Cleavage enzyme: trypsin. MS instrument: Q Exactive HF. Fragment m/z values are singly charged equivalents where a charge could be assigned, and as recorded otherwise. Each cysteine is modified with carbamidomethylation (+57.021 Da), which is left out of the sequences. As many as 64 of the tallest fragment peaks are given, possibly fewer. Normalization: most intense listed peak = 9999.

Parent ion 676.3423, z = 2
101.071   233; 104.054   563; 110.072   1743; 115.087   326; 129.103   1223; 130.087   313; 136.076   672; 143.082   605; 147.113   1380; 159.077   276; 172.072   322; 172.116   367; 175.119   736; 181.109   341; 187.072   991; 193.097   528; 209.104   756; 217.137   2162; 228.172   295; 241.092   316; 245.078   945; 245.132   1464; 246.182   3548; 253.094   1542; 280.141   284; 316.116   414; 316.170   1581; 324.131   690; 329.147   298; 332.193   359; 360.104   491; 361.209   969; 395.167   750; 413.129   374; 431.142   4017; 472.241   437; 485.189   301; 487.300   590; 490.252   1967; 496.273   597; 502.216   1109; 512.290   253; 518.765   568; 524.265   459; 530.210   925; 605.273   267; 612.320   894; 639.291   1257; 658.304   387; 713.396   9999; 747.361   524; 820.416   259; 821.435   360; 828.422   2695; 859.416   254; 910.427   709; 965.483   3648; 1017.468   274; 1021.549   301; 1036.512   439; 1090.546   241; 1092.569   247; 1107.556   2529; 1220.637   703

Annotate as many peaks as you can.
101.071 is Imm-Q | 104.054 is Imm-M | 110.072 is Imm-H | 115.087 is int(AA-CO) | 143.082 is int(AA) | 175.119 is y1 | 181.109 is int(AH-CO) | 209.104 is int(AH) | 217.137 is a2 | 245.132 is b2 | 253.094 is int(HD) | 280.141 is int(AAH) | 316.170 is b3 | 324.131 is int(AHD) | 395.167 is int(AAHD) | 487.300 is y4 | 496.273 is a5 | 518.765 is y9++ | 524.265 is b5 | 639.291 is b6 | 713.396 is y6 | 828.422 is y7 | 965.483 is y8 | 1036.512 is y9 | 1107.556 is y10 | 1220.637 is y11

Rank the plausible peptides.
MLAAHDPELQAR, probability 0.99

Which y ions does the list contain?
y1, y4, y6, y7, y8, y9, y10 and y11.

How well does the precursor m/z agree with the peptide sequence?
The error is -1.0 ppm relative to the theoretical m/z of 676.3430.

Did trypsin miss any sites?
None present.

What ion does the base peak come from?
m/z 713.396: y6, the last 6 residues (PELQAR), charge 1+.